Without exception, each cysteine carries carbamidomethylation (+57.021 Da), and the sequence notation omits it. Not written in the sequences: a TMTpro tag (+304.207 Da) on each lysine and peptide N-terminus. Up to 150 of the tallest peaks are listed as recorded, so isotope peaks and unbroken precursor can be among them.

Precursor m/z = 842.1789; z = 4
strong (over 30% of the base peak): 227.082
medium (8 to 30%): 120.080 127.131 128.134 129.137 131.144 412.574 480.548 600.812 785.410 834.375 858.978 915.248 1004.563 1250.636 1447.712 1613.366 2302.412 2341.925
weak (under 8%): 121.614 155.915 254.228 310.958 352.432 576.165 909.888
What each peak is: imm F at 120.08, reporter ion at 128.13, reporter ion at 129.14, b4 at 785.41, reporter ion at 131.14, reporter ion at 127.13, y6 at 1004.56
Best candidate: EFFGSSQLSQFMDQTNPLSEVTHK
Probability: 60%
Neutral mass: 3364.686 Da

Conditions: Protease: trypsin. Source instrument: Orbitrap Exploris 480. These are deconvoluted peaks, so an ion of higher charge, the precursor included, can appear at its 1+ m/z.